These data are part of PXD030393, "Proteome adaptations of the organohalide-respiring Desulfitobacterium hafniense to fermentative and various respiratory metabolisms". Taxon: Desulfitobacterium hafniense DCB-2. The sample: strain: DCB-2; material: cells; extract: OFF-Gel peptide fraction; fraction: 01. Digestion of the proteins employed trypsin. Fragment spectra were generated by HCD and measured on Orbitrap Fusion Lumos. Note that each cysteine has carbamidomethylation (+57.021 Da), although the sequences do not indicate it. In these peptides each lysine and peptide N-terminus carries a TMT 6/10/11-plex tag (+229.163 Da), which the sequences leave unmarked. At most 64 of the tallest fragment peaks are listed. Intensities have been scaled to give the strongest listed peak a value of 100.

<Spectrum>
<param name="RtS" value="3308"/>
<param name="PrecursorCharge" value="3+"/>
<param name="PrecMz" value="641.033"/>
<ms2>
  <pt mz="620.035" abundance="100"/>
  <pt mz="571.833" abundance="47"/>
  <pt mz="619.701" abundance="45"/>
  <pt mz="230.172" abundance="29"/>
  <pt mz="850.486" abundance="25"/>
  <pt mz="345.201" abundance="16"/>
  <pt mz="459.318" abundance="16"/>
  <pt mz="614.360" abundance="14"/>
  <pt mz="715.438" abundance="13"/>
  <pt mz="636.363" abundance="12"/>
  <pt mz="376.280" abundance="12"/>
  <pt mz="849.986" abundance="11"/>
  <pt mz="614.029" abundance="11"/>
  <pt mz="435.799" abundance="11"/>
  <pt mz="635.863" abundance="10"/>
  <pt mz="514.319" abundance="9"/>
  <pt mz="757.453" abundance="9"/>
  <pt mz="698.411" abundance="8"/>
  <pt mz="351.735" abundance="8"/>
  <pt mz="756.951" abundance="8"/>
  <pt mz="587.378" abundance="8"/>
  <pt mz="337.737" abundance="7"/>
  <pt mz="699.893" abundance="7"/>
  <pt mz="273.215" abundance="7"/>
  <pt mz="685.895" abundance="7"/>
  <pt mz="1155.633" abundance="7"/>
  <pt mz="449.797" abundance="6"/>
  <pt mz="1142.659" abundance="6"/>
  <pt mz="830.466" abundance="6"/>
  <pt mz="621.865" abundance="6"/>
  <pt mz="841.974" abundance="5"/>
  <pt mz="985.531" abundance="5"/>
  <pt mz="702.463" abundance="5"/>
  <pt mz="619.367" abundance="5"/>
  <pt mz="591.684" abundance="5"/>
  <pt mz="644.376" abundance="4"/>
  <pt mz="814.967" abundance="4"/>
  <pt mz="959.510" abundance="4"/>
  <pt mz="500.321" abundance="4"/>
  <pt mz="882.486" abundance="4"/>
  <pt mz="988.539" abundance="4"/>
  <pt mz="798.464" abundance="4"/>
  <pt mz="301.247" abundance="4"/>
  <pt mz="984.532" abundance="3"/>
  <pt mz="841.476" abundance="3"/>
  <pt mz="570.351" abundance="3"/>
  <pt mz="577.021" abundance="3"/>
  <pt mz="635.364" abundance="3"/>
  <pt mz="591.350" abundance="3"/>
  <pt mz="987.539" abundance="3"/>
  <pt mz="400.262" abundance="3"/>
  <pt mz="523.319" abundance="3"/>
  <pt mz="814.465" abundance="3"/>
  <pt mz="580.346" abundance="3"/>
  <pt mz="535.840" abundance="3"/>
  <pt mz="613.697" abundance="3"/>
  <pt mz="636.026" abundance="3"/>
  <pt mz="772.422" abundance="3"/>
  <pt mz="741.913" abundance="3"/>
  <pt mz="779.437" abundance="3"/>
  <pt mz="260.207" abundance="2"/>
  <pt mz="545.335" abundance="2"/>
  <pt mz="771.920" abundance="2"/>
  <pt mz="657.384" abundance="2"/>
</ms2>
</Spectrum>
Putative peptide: DKPVEDQQM[Oxidation]K [very high]
Modifications: oxidation on M9; Chemical formula: C74[13C]12H144N17[15N]3O26S; Theoretical neutral mass: 1920.0595 Da; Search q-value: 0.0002; Source protein: Peptidyl-prolyl cis-trans isomerase (Dhaf_2997, B8FYU7); Observed mass: 1920.077 Da; Order taken from the database: none
Peak annotations: b6^2 at 571.833, prec-64^3 at 619.701, cleaved tag at 230.172, b1 at 345.201, y2-64 at 459.318, y4-64 at 715.438, b7^2 13C at 636.363, y1 at 376.280, b7^2 at 635.863, b5^2 at 514.319, b2^2 at 351.735, y3-64 at 587.378, b8^2 at 699.893, y8-64 at 1155.633, b4^2 at 449.797, b6 at 1142.659, y5-64 at 830.466, b2 at 702.463, y6-64 at 959.510, prec-17^3 at 635.364, b3^2 at 400.262, y2 at 523.319, y4 at 779.437